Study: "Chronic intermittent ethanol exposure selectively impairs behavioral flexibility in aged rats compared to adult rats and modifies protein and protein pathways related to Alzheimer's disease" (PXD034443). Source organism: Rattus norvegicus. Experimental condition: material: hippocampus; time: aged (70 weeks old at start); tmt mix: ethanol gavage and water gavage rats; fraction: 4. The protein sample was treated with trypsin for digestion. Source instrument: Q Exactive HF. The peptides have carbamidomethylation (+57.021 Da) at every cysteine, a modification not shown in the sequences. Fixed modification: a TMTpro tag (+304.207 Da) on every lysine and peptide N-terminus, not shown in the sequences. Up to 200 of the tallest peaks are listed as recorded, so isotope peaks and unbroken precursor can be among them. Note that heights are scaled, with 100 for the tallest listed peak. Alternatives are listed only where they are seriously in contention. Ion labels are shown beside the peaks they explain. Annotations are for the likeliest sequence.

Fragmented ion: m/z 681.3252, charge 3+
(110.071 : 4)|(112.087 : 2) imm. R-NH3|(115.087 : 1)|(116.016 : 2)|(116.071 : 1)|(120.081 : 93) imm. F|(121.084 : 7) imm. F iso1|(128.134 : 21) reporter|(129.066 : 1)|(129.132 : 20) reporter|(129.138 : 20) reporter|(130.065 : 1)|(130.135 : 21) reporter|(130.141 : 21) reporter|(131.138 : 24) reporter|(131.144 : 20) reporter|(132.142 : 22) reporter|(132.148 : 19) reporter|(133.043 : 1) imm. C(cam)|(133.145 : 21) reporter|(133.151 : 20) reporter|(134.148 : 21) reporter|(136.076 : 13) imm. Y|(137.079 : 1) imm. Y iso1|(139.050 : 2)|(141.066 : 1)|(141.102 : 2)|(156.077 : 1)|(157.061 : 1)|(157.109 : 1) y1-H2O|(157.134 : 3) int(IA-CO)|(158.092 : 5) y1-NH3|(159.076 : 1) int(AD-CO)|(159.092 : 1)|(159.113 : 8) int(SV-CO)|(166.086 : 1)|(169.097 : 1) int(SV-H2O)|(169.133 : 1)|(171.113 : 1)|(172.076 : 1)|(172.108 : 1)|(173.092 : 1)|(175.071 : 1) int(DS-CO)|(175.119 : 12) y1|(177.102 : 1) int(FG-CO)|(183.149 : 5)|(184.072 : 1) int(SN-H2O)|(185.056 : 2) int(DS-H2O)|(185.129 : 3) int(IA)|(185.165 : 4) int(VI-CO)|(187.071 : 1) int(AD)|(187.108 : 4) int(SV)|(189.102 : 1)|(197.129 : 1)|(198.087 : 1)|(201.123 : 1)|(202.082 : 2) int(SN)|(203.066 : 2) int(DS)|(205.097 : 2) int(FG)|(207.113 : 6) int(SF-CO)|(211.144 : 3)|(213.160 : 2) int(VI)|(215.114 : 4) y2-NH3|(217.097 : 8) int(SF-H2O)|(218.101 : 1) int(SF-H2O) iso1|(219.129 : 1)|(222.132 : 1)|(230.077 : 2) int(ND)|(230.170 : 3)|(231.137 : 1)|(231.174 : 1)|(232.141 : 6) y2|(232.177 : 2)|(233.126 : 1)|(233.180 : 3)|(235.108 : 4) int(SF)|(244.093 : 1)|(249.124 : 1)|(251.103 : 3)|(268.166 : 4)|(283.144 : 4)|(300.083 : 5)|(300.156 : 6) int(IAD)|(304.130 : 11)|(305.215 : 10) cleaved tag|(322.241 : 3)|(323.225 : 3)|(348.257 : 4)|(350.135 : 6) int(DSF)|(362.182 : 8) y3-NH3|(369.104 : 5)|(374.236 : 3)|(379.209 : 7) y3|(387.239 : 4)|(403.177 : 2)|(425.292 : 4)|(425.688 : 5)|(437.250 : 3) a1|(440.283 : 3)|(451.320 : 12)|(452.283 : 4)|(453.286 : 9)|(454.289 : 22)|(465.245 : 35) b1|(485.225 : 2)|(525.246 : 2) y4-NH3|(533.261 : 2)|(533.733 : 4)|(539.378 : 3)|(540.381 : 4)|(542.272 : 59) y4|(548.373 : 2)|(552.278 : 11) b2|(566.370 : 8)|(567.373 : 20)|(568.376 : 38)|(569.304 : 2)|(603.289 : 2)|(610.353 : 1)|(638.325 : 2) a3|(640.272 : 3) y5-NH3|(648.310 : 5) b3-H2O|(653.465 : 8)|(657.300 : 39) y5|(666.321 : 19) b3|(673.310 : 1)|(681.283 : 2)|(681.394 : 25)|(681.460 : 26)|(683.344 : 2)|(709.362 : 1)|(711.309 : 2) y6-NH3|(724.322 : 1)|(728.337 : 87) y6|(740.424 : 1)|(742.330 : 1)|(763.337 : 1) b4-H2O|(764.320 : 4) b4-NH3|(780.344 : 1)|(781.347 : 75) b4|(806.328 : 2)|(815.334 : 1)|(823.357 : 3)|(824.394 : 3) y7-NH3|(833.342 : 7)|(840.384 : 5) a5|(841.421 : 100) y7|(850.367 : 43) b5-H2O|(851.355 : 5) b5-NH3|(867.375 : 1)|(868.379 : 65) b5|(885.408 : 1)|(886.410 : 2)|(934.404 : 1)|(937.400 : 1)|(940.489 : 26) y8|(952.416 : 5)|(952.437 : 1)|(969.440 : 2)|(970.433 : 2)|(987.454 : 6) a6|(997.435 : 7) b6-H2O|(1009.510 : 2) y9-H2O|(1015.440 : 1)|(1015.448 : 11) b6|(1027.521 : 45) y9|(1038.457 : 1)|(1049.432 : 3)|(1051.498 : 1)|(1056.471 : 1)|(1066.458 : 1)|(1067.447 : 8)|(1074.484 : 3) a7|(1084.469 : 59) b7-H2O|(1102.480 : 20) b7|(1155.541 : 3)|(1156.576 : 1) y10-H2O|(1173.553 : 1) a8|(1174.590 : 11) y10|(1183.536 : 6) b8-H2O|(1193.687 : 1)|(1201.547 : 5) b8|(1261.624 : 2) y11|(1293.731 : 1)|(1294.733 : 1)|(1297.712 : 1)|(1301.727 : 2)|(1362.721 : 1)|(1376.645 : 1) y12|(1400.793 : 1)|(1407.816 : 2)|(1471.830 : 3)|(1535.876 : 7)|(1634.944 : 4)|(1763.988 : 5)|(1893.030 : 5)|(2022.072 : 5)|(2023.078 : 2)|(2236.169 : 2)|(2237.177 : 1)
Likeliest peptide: CSNDSFSVIADYFGR
Estimated confidence: near certain
Modifications: only the fixed ones
Error: +0.1 ppm
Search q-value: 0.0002
Protein's organism: Rattus norvegicus
Residues whose order the peaks leave open: none